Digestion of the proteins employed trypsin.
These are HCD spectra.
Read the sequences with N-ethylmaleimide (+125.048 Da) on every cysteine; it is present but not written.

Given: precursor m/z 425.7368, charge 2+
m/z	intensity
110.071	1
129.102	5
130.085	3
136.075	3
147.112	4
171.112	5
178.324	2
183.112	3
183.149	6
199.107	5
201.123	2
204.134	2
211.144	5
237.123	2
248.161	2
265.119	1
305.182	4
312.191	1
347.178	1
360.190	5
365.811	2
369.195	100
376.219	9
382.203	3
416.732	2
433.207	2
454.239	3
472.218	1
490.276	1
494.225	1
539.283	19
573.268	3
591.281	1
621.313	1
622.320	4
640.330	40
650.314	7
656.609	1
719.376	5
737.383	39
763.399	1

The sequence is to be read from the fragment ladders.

Precursor m/z = 425.7368, charge = 2+, neutral mass = 849.459 Da.

With water plus a proton (19.018) as the starting point, the y ladder from the C-terminus reads:
y1 147.112: +128.094 = K
y2 248.161: +101.049 = T
y3 305.182: +57.021 = G
y4 376.219: +71.037 = A
y5 539.283: +163.064 = Y
y6 640.330: +101.047 = T
y7 737.383: +97.053 = P
From the final y ion to the whole peptide (MH+): 113.08 = L/I

From a start of one proton (1.007), the b ions read from the N-terminal end:
b2 211.144: +210.137 = a gap that may be L/I + P (this step gives no order)
b3 312.191: +101.047 = T

The spectrum matches LPTYAGTK, whose calculated mass is 849.460 Da. These steps cannot tell L from I.

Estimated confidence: 99%
What each peak is:
147.112,y1
248.161,y2
305.182,y3
376.219,y4
539.283,y5
640.330,y6
737.383,y7
369.195,y7²⁺
211.144,b2
312.191,b3
129.102,y1-H2O
130.085,y1-NH3
622.320,y6-H2O
719.376,y7-H2O
360.190,y7-H2O²⁺
183.149,a2
416.732,parent-H2O²⁺
171.112,internal PT-CO
199.107,internal PT
237.123,internal TY-CO
265.119,internal TY
433.207,internal PTYA
591.281,internal PTYAGT
136.075,Imm-Y